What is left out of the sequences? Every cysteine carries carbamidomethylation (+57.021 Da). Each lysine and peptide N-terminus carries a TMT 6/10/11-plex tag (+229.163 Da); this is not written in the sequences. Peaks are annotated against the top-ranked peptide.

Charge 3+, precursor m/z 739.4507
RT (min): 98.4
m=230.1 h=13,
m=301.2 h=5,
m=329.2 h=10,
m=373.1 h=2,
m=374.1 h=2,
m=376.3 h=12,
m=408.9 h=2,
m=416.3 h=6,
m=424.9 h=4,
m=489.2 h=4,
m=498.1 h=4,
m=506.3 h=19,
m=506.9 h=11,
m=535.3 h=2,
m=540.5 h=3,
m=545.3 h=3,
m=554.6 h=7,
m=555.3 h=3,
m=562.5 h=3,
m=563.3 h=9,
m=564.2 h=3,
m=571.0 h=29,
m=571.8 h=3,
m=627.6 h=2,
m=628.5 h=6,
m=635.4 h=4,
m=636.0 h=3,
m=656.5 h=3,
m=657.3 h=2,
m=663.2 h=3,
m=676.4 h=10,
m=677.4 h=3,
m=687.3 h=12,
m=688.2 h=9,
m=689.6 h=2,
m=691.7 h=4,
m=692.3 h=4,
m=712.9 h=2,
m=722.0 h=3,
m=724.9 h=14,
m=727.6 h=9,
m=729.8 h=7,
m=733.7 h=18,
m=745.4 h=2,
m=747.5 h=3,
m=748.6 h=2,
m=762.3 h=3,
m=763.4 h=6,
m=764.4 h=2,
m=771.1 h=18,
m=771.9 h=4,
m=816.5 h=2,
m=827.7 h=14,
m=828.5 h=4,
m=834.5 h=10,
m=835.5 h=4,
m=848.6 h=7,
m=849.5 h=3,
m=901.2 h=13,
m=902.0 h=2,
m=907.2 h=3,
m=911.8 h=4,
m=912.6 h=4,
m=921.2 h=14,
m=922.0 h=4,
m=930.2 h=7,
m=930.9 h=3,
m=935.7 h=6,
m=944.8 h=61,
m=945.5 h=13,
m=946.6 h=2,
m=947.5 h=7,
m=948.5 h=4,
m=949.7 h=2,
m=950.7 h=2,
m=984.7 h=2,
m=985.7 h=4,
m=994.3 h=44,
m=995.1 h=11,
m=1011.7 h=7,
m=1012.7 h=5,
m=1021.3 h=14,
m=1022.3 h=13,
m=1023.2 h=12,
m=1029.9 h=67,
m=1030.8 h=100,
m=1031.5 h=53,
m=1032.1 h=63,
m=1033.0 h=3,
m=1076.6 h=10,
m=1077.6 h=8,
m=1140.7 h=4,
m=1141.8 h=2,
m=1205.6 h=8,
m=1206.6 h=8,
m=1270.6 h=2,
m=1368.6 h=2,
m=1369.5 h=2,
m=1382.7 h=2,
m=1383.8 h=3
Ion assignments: none
Possible identities: no peptide assigned
Measured neutral mass: 2215.330 Da

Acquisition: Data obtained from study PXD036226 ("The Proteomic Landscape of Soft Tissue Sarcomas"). Species of origin: Homo sapiens. Sample details: material: formalin-fixed paraffin-embedded tumour tissue; clinical group: soft tissue sarcoma; mixed: 10 sarcoma patient samples plus pooled reference; fraction: high-pH fraction 05. The digesting enzyme was trypsin. Spectra were recorded on Orbitrap Fusion Lumos using CID fragmentation. Fragments were measured at unit resolution, so match them within 0.5 m/z.